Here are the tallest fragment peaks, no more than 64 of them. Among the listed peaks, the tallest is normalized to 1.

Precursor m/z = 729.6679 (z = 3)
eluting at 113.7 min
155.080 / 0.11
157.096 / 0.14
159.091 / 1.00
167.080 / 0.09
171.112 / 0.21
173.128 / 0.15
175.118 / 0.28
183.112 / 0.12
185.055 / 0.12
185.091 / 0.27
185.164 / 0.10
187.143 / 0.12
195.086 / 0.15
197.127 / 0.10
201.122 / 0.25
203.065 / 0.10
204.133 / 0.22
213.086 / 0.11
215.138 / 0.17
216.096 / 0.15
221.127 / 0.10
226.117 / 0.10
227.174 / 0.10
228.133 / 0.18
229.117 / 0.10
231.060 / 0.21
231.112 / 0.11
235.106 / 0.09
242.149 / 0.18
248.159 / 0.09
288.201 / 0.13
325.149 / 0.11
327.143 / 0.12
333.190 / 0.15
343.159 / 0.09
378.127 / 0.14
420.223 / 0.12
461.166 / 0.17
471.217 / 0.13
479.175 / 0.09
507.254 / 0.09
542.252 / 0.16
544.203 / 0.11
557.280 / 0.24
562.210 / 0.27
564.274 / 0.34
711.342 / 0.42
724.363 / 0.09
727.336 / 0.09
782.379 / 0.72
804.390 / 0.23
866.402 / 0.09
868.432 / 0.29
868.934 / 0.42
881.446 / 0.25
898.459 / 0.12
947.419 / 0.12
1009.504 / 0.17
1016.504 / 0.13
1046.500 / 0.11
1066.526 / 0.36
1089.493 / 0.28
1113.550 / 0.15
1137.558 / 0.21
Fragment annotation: 333.190 y2, 420.223 y3, 507.254 y4, 564.274 y5, 711.342 y6, 782.379 y7, 881.446 y8, 1009.504 y10, 1066.526 y11, 1137.558 y12, 804.390 y17 2+, 231.060 b2, 378.127 b3, 479.175 b4, 461.166 b4-H2O, 562.210 b5-H2O, 203.065 a2, 157.096 PS-CO internal, 167.080 PS-H2O internal, 171.112 AV internal, 185.091 PS internal, 228.133 GAV internal, 242.149 AVA internal, 343.159 TPSG internal, 471.217 PSGTQ internal, 542.252 PSGTQA internal, 159.091 imm. W
Interpretation: DDFTTPSGTQAGGAVAFGSSWK (confidence 99%)
Modifications: none; Monoisotopic mass: 2185.9916 Da; Precursor error: -4.5 ppm; Intensity explained: 54%; Backbone bonds with an ion: 14 of 21; Protein: Fc gamma binding protein (FCGBP, A0A671TVG4)

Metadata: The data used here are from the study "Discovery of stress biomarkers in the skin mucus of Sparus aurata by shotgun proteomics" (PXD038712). The sample comes from Sparus aurata. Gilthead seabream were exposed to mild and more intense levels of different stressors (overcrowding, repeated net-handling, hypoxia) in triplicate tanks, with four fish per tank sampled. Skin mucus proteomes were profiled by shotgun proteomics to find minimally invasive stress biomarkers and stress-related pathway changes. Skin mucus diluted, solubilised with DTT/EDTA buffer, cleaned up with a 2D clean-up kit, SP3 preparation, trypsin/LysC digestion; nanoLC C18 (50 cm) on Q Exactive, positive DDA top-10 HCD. Experimental condition: material: skin mucus; treatment: hypoxia. The digesting enzyme was trypsin. MS instrument: Q Exactive.